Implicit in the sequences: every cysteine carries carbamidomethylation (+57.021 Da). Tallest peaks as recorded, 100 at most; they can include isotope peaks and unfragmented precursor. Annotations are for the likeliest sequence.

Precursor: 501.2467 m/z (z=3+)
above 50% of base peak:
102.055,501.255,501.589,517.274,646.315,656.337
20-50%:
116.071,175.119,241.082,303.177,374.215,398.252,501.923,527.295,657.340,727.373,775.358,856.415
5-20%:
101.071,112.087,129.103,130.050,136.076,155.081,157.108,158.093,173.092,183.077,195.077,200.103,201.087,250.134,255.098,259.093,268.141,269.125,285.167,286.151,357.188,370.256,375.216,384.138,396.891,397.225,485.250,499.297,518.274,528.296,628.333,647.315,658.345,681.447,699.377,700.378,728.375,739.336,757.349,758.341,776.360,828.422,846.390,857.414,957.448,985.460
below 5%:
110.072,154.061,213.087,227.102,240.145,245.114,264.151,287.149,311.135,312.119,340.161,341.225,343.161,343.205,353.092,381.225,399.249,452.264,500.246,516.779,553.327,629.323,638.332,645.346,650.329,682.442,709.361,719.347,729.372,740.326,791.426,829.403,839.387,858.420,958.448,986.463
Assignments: 175.119 is y(1) | 303.177 is y(2) | 374.215 is y(3) | 517.274 is y(4) | 646.315 is y(5) | 775.358 is y(6) | 846.390 is y(7) | 285.167 is b(2) | 398.252 is b(3) | 527.295 is b(4) | 264.151 is b(4) 2+ | 656.337 is b(5) | 727.373 is b(6) | 856.415 is b(7) | 985.460 is b(8) | 157.108 is y(1)-H2O | 158.093 is y(1)-NH3 | 286.151 is y(2)-NH3 | 357.188 is y(3)-NH3 | 250.134 is y(4)-H2O 2+ | 757.349 is y(6)-H2O | 268.141 is b(2)-NH3 | 381.225 is b(3)-NH3 | 638.332 is b(5)-H2O | 709.361 is b(6)-H2O | 839.387 is b(7)-NH3 | 370.256 is a(3) | 499.297 is a(4) | 699.377 is a(6) | 828.422 is a(7) | 173.092 is EA-CO internal | 183.077 is EA-H2O internal | 200.103 is AQ internal | 201.087 is EA internal | 241.082 is EE-H2O internal | 259.093 is EE internal | 343.161 is E(me)AQ internal | 101.071 is imm(Q) | 102.055 is imm(E) | 112.087 is imm(R-NH3) | 375.216 is y(3) iso1 | 518.274 is y(4) iso1 | 528.296 is b(4) iso1 | 647.315 is y(5) iso1 | 657.340 is b(5) iso1 | 658.345 is b(5) iso2 | 700.378 is a(6) iso1 | 728.375 is b(6) iso1 | 776.360 is y(6) iso1 | 857.414 is b(7) iso1 | 858.420 is b(7) iso2 | 986.463 is b(8) iso1
Leading candidate: RQLEEAEEE(me)AQR
Probability correct: 90%
Molecular formula: C60H100N20O25; Theoretical neutral mass: 1500.7168 Da; Precursor error: +0.9 ppm; Explained intensity: 69%; Backbone bonds with an ion: 10 of 11; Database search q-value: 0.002; From protein: Myosin-9 (MYH9, P35579); Location: 1877-1888; Protein's organism: Homo sapiens; Residues whose order the peaks leave open: R1-Q2

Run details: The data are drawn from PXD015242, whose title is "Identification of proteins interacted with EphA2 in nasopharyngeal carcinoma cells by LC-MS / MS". Organism of origin: Homo sapiens. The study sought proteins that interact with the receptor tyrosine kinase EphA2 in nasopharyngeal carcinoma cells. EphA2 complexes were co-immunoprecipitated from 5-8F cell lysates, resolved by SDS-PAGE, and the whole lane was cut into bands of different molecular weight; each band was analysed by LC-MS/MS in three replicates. Experimental condition: strain: 5-8F nasopharyngeal carcinoma cell line; material: cell lysate; health: nasopharyngeal carcinoma; extract: anti-EphA2 co-immunoprecipitate, SDS-PAGE in-gel tryptic digest. Protease: trypsin. Instrument = Q Exactive; fragmentation = HCD.